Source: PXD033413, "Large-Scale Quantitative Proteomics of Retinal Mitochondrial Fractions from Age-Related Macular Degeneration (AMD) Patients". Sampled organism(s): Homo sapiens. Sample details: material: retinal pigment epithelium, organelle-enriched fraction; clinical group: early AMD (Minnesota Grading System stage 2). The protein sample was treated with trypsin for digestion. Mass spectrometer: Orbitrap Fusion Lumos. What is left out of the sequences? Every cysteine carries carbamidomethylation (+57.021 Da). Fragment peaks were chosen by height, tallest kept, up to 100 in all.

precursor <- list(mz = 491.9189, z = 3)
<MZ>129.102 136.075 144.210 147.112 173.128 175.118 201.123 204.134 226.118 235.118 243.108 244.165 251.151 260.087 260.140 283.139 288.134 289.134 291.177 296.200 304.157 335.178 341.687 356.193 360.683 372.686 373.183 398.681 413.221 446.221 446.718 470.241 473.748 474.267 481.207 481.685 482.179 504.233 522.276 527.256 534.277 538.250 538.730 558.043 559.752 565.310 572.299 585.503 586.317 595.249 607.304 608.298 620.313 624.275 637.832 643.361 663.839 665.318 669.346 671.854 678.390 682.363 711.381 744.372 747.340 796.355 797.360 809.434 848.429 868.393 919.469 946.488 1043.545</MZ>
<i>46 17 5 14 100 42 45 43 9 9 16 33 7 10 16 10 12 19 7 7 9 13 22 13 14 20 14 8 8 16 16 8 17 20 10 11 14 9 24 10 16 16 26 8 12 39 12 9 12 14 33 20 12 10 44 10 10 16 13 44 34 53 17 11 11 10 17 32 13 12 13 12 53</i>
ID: MGNKPHMIQVYR
Probability: 99%
Modified residues: none; Error: -2.2 ppm; Matched intensity: 30%; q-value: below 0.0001; Taxon: Homo sapiens; Measured neutral mass: 1472.735 Da; Order not fixed by the main ion series: G2-N3, Q9-Y11
Fragment assignments:
1043.545	y8
671.854	y11 2+
175.118	y1
565.310	y4
678.390	y5
607.304	internal PHMIQ
809.434	y6
522.276	y8 2+
136.075	immonium Y
473.748	y7 2+
446.718	b8-NH3 2+
665.318	b6
446.221	b8-H2O 2+
946.488	y7
586.317	y9 2+
796.355	b7
398.681	b7 2+